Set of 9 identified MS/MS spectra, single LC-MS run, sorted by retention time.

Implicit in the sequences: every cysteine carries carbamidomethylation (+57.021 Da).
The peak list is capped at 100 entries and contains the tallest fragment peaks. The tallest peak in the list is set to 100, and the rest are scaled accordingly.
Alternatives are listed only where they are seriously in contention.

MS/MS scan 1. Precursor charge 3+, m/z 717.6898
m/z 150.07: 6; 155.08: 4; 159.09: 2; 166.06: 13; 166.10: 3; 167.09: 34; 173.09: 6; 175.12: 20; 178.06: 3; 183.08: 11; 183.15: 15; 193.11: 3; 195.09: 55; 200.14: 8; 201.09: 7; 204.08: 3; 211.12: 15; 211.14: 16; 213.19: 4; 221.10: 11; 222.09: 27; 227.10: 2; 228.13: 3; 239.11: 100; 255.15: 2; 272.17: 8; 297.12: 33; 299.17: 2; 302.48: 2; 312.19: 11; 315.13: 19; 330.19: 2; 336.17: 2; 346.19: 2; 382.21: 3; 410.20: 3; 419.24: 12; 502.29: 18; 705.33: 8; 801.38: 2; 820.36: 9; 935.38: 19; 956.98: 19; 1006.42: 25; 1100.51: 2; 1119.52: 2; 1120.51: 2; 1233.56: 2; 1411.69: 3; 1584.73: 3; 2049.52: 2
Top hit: THPLTPAAAWTQMQDGNRR - good
Elemental formula: C91H143N31O28S | Calculated monoisotopic mass: 2150.0440 Da | Neutral mass: 2150.048 Da | Residues the ladder does not order: T1-H2, L4-T5, P6-D15, G16-R18
Peak labels: [(159.09, "imm W"), (175.12, "y1"), (211.12, "a2"), (221.10, "b2-H2O"), (239.11, "b2"), (312.19, "int. PLT"), (336.17, "b3"), (502.29, "y4"), (801.38, "y14 2+"), (956.98, "y17 2+"), (1584.73, "y14-NH3")]
Apparently also in the isolation window: EANLADDNGDFPR, charge 2, m/z 717.32; its peaks: b2 201.09, y2 272.17, b3 315.13, y3 419.24, y6 705.33, y7 820.36, y8 935.38, y9 1006.42, y11 1233.56

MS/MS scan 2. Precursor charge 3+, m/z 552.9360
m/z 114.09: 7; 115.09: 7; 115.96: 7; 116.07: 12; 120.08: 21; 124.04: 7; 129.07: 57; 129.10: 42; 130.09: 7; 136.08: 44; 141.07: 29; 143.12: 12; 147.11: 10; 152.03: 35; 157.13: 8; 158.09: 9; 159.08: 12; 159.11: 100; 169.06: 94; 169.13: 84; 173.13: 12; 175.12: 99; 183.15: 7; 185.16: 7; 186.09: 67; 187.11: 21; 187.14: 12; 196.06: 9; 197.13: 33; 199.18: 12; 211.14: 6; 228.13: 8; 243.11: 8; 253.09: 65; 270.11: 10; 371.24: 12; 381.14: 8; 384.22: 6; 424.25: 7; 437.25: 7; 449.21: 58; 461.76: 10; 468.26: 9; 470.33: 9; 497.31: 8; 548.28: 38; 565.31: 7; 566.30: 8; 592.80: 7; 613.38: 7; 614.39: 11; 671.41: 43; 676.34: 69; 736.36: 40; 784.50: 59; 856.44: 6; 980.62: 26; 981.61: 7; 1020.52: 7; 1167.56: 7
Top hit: GQGTEFDSLREYVR - firm
Elemental formula: C71H109N21O25 | Calculated monoisotopic mass: 1655.7903 Da | Neutral mass: 1655.786 Da | Residues the ladder does not order: G1-Q2, T4-E5, F6-D7, S8-R10, Y12-V13
Peak labels: [(120.08, "imm F"), (136.08, "imm Y"), (158.09, "a2"), (169.06, "b2-NH3"), (175.12, "y1"), (186.09, "b2"), (243.11, "b3"), (437.25, "y3"), (461.76, "y7 2+"), (548.28, "y4-H2O"), (566.30, "y4"), (592.80, "y9 2+"), (736.36, "y12 2+"), (1020.52, "y8-NH3")]
Apparently also in the isolation window: HDPVVQPVLGSGPILK, charge 3, m/z 552.65; its peaks: y1 147.11, b2 253.09, b4 449.21, y4 470.33, y6 614.39, y7 671.41, b6 676.34, y8 784.50, y10 980.62

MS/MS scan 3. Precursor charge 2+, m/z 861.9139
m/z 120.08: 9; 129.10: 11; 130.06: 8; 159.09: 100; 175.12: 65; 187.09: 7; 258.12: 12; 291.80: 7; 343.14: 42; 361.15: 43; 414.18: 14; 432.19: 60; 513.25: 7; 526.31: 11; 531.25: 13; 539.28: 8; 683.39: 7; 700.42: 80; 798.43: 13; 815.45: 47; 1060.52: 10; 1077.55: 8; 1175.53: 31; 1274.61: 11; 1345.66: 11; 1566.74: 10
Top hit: SSWAVDFDDAGAIGRR - good
Elemental formula: C74H111N23O25 | Calculated monoisotopic mass: 1721.8121 Da | Neutral mass: 1721.813 Da | Residues the ladder does not order: S1-W3, F7-D8, A10-R15
Peak labels: [(120.08, "imm F"), (159.09, "imm W"), (175.12, "y1"), (258.12, "int. WA"), (343.14, "b3-H2O"), (361.15, "b3"), (414.18, "b4-H2O"), (432.19, "b4"), (513.25, "b5-H2O"), (531.25, "b5"), (539.28, "y10 2+"), (683.39, "y7-NH3"), (700.42, "y7"), (798.43, "y8-NH3"), (815.45, "y8"), (1060.52, "y10-NH3"), (1077.55, "y10"), (1175.53, "y11-NH3"), (1274.61, "y12-NH3"), (1345.66, "y13-NH3")]

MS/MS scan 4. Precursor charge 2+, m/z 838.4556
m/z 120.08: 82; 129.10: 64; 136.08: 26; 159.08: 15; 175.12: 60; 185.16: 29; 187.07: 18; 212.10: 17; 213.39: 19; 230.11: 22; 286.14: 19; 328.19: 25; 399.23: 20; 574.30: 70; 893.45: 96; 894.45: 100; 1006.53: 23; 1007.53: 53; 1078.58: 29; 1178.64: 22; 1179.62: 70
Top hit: VLDAVTALGYVPSGSAR - good
Elemental formula: C74H122N20O24 | Calculated monoisotopic mass: 1674.8941 Da | Neutral mass: 1674.897 Da | Residues the ladder does not order: V1-D3, V5-A7, G9-V11, P12-A16
Peak labels: [(136.08, "imm Y"), (159.08, "int. SA"), (175.12, "y1"), (185.16, "a2"), (187.07, "int. DA"), (286.14, "int. DAV"), (328.19, "b3"), (399.23, "b4"), (574.30, "y6"), (893.45, "y9"), (894.45, "y9 isotope"), (1006.53, "y10")]

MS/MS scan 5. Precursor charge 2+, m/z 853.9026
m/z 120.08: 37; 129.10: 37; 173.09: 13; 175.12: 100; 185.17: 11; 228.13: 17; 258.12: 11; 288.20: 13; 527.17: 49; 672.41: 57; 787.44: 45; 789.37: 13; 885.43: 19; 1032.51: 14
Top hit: EAGGDDLFDDVERLR - good
Elemental formula: C71H111N21O28 | Calculated monoisotopic mass: 1705.7907 Da | Neutral mass: 1705.791 Da | Residues the ladder does not order: A2-D9, V11-R13
Peak labels: [(120.08, "imm F"), (173.09, "a2"), (175.12, "y1"), (288.20, "y2"), (527.17, "b6-H2O"), (672.41, "y5"), (787.44, "y6"), (789.37, "y14 2+"), (1032.51, "y8-NH3")]

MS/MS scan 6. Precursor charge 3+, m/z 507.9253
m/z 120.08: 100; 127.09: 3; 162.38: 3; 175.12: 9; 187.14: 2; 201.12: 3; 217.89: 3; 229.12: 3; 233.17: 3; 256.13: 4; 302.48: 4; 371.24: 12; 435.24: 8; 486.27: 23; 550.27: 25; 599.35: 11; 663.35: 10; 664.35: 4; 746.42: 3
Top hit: GPTLEDVFIDLM[+15.9949]R - good
Elemental formula: C67H108N16O22S | Calculated monoisotopic mass: 1520.7545 Da | Neutral mass: 1520.754 Da | Residues the ladder does not order: G1-T3, L4-F8, L11-M12
Peak labels: [(120.08, "imm F"), (127.09, "a2"), (175.12, "y1"), (201.12, "int. ID-CO"), (229.12, "int. ID"), (256.13, "b3"), (371.24, "y3-CH4SO"), (435.24, "y3"), (486.27, "y4-CH4SO"), (550.27, "y4"), (599.35, "y5-CH4SO"), (663.35, "y5"), (746.42, "y6-CH4SO")]

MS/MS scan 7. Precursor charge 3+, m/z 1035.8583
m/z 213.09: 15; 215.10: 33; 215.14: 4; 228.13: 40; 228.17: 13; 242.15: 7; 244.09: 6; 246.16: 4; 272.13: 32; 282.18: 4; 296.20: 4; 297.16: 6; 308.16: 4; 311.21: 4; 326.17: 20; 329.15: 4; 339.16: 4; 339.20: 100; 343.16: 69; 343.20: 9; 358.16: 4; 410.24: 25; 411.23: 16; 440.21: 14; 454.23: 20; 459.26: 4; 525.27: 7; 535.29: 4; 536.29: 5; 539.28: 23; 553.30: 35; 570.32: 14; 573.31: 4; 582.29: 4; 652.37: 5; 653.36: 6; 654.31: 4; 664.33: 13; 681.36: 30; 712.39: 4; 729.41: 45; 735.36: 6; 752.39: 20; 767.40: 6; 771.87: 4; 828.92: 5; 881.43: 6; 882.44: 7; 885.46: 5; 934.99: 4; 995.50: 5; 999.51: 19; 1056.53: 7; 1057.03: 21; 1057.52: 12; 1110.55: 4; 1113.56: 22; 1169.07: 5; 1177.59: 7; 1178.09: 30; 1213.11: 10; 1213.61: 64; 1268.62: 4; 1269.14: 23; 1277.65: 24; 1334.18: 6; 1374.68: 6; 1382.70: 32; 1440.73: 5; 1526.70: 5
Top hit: AGVDPLQAEIDEVILGAANQAGEDNRNVAR - good
Elemental formula: C129H213N41O48 | Calculated monoisotopic mass: 3104.5487 Da | Neutral mass: 3104.553 Da | Residues the ladder does not order: A1-V3, D11-L15, G16-D24, N25-R26, N27-V28, A29-R30
Peak labels: [(228.13, "b3"), (242.15, "int. LGA"), (246.16, "y2"), (272.13, "int. GVD"), (326.17, "int. DPL"), (329.15, "int. QAE"), (339.20, "int. PLQ"), (343.16, "b4"), (358.16, "int. EID"), (440.21, "b5"), (454.23, "int. DPLQ"), (459.26, "y4"), (535.29, "b6-H2O"), (539.28, "int. PLQAE"), (553.30, "b6"), (652.37, "int. PLQAEI"), (653.36, "a7"), (664.33, "b7-NH3"), (681.36, "b7"), (712.39, "y6-NH3"), (729.41, "y6"), (735.36, "b8-NH3"), (752.39, "b8"), (771.87, "y15 2+"), (881.43, "b9"), (1056.53, "y20 2+"), (1169.07, "y22-NH3 2+"), (1177.59, "y22 2+"), (1213.11, "y23 2+"), (1268.62, "y24-NH3 2+")]

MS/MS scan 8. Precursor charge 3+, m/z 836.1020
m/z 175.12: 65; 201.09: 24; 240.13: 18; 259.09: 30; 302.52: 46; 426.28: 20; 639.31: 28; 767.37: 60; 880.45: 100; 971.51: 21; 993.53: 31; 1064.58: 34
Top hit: RPFIATIDGAEEAAALLQSYVDR - good
Elemental formula: C111H176N30O36 | Calculated monoisotopic mass: 2505.2864 Da | Neutral mass: 2505.284 Da | Residues the ladder does not order: R1-A14, S19-D22
Peak labels: [(175.12, "y1"), (201.09, "int. AE"), (259.09, "int. EE"), (639.31, "y5"), (767.37, "y6"), (880.45, "y7"), (993.53, "y8"), (1064.58, "y9")]

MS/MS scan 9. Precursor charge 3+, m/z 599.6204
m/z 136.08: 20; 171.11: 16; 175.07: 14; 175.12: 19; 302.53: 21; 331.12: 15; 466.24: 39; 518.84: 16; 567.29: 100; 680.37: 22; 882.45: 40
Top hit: DSGAVDQLEAMITGYAR - good
Elemental formula: C75H121N21O28S | Calculated monoisotopic mass: 1795.8411 Da | Neutral mass: 1795.839 Da | Residues the ladder does not order: D1-A4, V5-E9, A10-M11, G14-A16
Peak labels: [(136.08, "imm Y"), (171.11, "int. AV"), (175.07, "a2"), (175.12, "y1"), (331.12, "b4"), (466.24, "y4"), (567.29, "y5"), (680.37, "y6"), (882.45, "y8")]

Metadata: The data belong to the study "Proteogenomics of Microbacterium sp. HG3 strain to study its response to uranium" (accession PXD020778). The biological source of the sample is Microbacterium sp. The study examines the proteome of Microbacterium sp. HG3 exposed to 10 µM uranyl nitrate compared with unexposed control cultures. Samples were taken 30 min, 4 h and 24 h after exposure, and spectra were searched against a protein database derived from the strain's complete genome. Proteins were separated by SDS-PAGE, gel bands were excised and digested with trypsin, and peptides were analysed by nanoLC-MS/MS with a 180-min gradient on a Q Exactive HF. The proteins underwent trypsin digestion. Acquired on Q Exactive HF.